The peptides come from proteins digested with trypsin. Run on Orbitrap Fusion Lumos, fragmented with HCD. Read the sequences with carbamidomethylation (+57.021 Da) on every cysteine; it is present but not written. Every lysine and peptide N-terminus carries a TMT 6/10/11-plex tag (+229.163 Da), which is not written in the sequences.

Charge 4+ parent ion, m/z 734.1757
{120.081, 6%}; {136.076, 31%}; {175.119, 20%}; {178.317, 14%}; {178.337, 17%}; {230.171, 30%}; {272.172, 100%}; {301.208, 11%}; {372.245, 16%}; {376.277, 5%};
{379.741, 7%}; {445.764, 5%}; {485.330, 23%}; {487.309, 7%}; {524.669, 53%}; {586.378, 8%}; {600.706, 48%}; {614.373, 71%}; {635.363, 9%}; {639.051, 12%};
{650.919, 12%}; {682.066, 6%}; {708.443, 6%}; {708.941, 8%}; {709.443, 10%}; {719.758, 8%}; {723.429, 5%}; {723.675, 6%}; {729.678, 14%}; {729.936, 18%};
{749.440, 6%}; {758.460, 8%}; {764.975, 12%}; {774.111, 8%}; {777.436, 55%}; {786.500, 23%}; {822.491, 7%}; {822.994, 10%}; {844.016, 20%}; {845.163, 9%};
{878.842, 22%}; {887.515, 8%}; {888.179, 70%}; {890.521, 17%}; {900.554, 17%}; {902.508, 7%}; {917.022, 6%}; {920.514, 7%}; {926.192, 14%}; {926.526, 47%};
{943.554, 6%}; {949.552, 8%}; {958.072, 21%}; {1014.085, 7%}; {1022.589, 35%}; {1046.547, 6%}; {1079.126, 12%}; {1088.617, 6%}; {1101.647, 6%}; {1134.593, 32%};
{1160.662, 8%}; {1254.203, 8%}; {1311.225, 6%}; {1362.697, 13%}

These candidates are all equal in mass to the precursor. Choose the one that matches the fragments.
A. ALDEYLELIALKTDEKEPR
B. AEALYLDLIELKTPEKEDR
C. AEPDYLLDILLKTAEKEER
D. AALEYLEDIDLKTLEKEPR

AALEYLEDIDLKTLEKEPR, option D.

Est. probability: 0.99
Annotation: 272.172 = y2; 614.373 = b4; 888.179 = b17(3+); 777.436 = b5; 524.669 = y9(3+); 600.706 = y11(3+); 1022.589 = y13(2+); 1134.593 = b8; 136.076 = imm. Y; 230.171 = tag ion; 786.500 = y9(2+); 485.330 = b3; 958.072 = y12(2+); 844.016 = y10(2+); 175.119 = y1; 890.521 = b6; 900.554 = y11(2+); 372.245 = b2; 729.678 = prec-H2O(4+); 1362.697 = b10; 639.051 = y12(3+); 1079.126 = y14(2+); 301.208 = b1; 845.163 = b16(3+); 887.515 = y5; 774.111 = y15(3+); 586.378 = a4; 1160.662 = y15(2+); 719.758 = y14(3+); 949.552 = y12-NH3(2+); 379.741 = y4(2+); 487.309 = int EK; 1014.085 = y13-NH3(2+); 1088.617 = b15(2+); 1101.647 = y7; 917.022 = b12(2+); 682.066 = y13(3+); 749.440 = a5